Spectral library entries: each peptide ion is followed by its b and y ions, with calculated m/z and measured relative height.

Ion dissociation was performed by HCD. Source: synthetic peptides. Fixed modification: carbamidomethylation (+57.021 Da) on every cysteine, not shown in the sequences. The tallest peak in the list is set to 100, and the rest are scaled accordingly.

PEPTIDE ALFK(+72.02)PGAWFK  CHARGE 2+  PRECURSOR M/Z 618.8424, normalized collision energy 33
147.1128 15 y1
185.1284 13 b2
294.1812 7 y2
332.1969 4 b3
353.1896 2 y6++
453.2476 2 y7++
472.2554 4 b8++
480.2605 8 y3
532.3130 2 b4
551.2977 5 y4
608.3191 4 y5
705.3719 100 y6
905.4880 13 y7
1052.5564 10 y8

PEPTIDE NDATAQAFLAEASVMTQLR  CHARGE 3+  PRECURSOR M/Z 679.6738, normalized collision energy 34
175.1190 58 y1
230.0771 40 b2
288.2030 23 y2
301.1143 22 b3
402.1619 11 b4
416.2616 14 y3
473.1991 5 b5
517.3093 54 y4
601.2576 9 b6
648.3497 100 y5
672.2947 33 b7
747.4182 33 y6
819.3632 24 b8
834.4502 75 y7
905.4873 65 y8
932.4472 8 b9
1034.5299 39 y9
1105.5670 35 y10
1218.6511 10 y11

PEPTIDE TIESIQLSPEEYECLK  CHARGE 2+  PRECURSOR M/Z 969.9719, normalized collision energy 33
147.1128 24 y1
215.1390 100 b2
260.1969 11 y2
344.1816 26 b3
420.2275 33 y3
431.2137 36 b4
672.3563 22 b6
712.3334 30 y5
1067.4714 67 y8
1154.5034 67 y9
1267.5875 26 y10
1395.6461 18 y11

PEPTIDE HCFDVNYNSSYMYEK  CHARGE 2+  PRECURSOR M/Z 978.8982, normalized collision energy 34
147.1128 44 y1
276.1554 47 y2
298.0968 100 b2
439.2187 29 y3
560.1922 41 b4
570.2592 30 y4
659.2606 20 b5
773.3035 21 b6
820.3546 22 y6
936.3669 17 b7
1021.4295 13 y8
1050.4098 17 b8
1224.4739 13 b10
1298.5358 20 y10
1387.5372 16 b11
1512.6311 15 y12
1659.6996 18 y13

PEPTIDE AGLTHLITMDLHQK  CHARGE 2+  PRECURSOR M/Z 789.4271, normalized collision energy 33
129.0659 5 b2
147.1128 33 y1
242.1499 13 b3
275.1714 33 y2
343.1976 9 b4
412.2303 40 y3
480.2565 64 b5
525.3143 47 y4
593.3406 100 b6
618.3319 47 y10++
640.3413 10 y5
652.3450 16 b12++
668.8557 16 y11++
706.4246 52 b7
716.3743 24 b13++
771.3818 10 y6
807.4723 12 b8
872.4294 63 y7
938.5128 6 b9
985.5135 93 y8
1053.5398 47 b10
1098.5975 78 y9
1166.6238 45 b11
1235.6565 34 y10
1303.6827 15 b12

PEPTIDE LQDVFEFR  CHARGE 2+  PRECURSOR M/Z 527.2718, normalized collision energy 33
175.1190 16 y1
242.1499 17 b2
299.6528 1 y4++
322.1874 26 y2
357.1768 13 b3
451.2299 9 y3
456.2453 1 b4
598.2984 31 y4
697.3668 29 y5
812.3937 100 y6
940.4523 14 y7

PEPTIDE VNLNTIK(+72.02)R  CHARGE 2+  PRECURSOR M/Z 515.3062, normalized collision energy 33
175.1190 34 y1
214.1186 78 b2
327.2027 7 b3
375.2350 20 y2
488.3191 20 y3
589.3668 55 y4
703.4097 100 y5
816.4938 97 y6
930.5367 31 y7

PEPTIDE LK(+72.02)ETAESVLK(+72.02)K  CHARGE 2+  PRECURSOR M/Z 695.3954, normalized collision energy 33
147.1128 15 y1
314.2074 79 b2
347.2289 54 y2
443.2500 22 b3
460.3130 40 y3
522.2846 4 b9++
544.2977 4 b4
559.3813 10 y4
638.8534 6 y10++
646.4134 24 y5
775.4560 18 y6
831.4094 2 b7
846.4931 26 y7
930.4778 5 b8
947.5408 61 y8
1043.5619 25 b9
1076.5834 100 y9
1276.6995 8 y10